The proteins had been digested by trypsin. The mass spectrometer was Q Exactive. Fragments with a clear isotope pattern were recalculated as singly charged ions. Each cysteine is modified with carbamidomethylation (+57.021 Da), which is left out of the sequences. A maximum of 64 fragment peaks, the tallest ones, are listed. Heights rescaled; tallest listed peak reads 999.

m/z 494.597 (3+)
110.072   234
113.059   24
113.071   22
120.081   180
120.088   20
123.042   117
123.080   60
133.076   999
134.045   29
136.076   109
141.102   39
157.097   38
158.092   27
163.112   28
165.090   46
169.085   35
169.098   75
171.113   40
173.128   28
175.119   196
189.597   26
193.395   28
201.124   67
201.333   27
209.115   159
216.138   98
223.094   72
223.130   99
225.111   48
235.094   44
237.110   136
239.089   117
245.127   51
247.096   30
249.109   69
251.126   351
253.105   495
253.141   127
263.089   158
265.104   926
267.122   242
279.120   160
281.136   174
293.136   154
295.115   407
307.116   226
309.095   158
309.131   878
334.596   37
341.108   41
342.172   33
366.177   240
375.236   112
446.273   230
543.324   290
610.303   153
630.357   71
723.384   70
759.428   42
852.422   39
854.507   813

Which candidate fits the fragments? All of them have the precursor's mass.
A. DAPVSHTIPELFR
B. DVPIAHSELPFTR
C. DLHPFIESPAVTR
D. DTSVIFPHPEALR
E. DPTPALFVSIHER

C = DLHPFIESPAVTR. In terms of matched b and y ions, the counts are 1 for A, 1 for B, 9 for C, 1 for D and 1 for E.

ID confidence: 99%
Ions assigned: 175.119: y1, 375.236: y3, 446.273: y4, 543.324: y5, 630.357: y6, 366.177: b3, 610.303: b5, 723.384: b6, 852.422: b7, 158.092: y1-NH3, 201.124: a2, 110.072: immonium H, 120.081: immonium F